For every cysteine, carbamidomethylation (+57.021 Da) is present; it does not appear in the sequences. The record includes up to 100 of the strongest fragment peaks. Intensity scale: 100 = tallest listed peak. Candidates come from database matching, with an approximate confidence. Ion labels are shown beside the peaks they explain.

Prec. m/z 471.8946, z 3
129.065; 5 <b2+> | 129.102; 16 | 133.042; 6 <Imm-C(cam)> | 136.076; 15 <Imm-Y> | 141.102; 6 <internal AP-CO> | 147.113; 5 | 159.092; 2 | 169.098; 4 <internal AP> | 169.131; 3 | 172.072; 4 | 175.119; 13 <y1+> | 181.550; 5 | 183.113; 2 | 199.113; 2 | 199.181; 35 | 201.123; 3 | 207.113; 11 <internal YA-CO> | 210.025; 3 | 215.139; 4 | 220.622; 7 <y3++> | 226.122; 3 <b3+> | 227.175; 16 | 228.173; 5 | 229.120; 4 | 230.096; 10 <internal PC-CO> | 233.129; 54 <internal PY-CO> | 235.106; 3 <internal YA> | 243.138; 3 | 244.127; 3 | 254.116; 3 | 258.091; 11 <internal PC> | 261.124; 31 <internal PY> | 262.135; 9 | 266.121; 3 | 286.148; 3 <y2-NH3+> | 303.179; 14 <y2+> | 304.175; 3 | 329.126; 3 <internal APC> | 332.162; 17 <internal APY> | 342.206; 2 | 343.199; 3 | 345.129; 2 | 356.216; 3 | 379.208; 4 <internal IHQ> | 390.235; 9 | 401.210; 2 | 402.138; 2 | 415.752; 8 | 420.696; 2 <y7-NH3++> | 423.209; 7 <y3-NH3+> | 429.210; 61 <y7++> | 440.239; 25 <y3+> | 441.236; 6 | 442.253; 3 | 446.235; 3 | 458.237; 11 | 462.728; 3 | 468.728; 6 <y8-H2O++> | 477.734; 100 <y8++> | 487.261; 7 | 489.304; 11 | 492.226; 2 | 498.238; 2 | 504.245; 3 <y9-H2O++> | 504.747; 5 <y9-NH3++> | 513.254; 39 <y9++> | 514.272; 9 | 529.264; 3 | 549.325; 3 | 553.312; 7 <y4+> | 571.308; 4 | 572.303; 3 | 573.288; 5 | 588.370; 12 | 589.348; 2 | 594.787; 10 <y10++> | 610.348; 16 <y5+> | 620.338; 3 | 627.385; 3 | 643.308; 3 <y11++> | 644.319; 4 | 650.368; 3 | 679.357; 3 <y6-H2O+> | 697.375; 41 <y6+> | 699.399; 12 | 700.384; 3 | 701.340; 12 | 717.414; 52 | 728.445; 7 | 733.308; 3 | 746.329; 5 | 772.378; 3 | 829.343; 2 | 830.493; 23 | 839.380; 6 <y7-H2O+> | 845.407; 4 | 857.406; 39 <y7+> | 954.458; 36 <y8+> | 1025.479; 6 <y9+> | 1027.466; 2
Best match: GAPYAPCSGIHQR - 99%
Chemical formula: C60H92N20O18S
Calculated mass: 1412.6619 Da
Error: +0.0 ppm
Explained intensity: 62%
Bond coverage: 11 of 12
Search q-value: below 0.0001
Organism: Homo sapiens
Precursor neutral mass: 1412.662 Da
Order taken from the database: G1-A2
Likely co-fragmented peptide: ILEVVKDK/2 at m/z 472.29, with y1+ 147.113, b2+ 227.175, b3+ 356.216, y3+ 390.235, y4+ 489.304, y5+ 588.370, y6+ 717.414

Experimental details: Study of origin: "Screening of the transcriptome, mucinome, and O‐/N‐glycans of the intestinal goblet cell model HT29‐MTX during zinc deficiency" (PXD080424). Species of origin: Homo sapiens. Digested with trypsin. Instrument: Orbitrap Eclipse, HCD.